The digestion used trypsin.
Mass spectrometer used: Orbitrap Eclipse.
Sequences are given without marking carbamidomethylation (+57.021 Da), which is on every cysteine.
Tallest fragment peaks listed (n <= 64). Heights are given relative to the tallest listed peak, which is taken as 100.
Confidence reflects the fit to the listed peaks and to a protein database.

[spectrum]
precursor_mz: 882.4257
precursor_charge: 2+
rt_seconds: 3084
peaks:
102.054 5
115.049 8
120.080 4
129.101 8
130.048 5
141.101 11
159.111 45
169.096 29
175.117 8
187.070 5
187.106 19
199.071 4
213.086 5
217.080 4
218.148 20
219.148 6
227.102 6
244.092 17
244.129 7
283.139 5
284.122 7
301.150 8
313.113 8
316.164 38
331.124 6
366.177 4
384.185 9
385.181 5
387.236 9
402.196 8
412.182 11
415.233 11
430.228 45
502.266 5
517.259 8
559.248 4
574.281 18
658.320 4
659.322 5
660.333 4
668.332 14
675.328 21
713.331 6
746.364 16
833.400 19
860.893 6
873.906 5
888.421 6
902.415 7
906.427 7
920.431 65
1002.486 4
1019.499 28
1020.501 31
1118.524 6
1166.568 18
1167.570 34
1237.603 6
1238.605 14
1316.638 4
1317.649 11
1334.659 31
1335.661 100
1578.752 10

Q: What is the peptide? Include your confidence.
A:
1) SVGGEPAFVSSATGSPDAK - 99%

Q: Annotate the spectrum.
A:
mz,ion
218.148,y2
430.228,y4
517.259,y5
574.281,y6
675.328,y7
746.364,y8
833.400,y9
920.431,y10
1019.499,y11
1166.568,y12
1237.603,y13
1334.659,y14
187.106,b2
244.129,b3
301.150,b4
129.101,y1-H2O
902.415,y10-H2O
1316.638,y14-H2O
659.322,y14-NH3 2+
169.096,b2-H2O
283.139,b4-H2O
412.182,b5-H2O
159.111,a2
873.906,precursor-NH3 2+
115.049,internal GG
187.070,internal GE
213.086,internal PD
227.102,internal EP
244.092,internal GGE
284.122,internal GEP
316.164,internal PAF
415.233,internal PAFV
502.266,internal PAFVS
102.054,E immonium
120.080,F immonium
1020.501,y11 isotope

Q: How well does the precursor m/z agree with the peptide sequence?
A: The theoretical value, m/z 882.4260, yields a relative error of -0.3 ppm.

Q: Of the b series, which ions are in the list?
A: b2, b3 and b4.